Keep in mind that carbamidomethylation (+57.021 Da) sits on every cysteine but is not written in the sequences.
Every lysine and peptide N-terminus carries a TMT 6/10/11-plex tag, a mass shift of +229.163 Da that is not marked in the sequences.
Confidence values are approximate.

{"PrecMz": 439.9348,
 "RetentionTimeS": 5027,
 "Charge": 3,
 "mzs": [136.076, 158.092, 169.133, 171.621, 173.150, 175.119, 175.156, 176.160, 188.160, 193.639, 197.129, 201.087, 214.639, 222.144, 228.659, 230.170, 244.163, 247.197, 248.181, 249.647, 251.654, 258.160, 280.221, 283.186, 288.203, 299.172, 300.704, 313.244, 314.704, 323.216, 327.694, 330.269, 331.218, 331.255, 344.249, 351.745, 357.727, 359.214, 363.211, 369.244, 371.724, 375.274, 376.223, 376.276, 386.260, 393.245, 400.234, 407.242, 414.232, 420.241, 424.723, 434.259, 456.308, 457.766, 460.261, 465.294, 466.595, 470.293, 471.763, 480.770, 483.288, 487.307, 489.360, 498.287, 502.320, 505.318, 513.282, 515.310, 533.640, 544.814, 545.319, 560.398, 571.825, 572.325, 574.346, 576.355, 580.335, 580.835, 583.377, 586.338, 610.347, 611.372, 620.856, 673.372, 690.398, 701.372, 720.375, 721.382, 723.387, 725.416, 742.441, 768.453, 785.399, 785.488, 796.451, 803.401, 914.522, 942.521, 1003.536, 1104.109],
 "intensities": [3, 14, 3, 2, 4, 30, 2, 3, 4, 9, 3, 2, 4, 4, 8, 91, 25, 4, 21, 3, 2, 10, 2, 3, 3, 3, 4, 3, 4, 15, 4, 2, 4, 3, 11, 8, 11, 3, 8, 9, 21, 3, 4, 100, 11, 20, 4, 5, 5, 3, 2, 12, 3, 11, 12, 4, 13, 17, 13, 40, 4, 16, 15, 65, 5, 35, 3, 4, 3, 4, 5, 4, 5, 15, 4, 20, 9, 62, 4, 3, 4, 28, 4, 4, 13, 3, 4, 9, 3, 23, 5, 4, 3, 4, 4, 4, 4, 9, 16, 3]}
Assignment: RELNAEK
How sure: confident, 99%
Theoretical neutral mass: 1316.7818 Da
Error: +0.6 ppm
Matched intensity: 48%
Backbone bonds with an ion: 6 of 6
Protein match: Myelin basic protein (MBP, P02686)
Residues: 8-14
Neutral mass: 1316.783 Da
Stretches of unproven order: none
Labelled peaks:
ion	m/z
b1(2+)	193.639
internal-AE	201.087
intact tag	230.170
b2-17(2+)	249.647
b2(2+)	258.160
internal-LNA	299.172
b3(2+)	314.704
b4-17(2+)	363.211
b4(2+)	371.724
y1	376.276
b5(2+)	407.242
p-17(3+)	434.259
y6-18(2+)	457.766
b6(2+)	471.763
y2-18	487.307
b2-17	498.287
y2	505.318
b2	515.310
y3	576.355
b3-17	611.372
y4-17	673.372
y4	690.398
b4-17	725.416
b4	742.441
b5-17	796.451
y6-18	914.522
b6	942.521

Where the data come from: The sample was taken from Homo sapiens. Protein cleavage by trypsin. These are HCD spectra acquired on Q Exactive.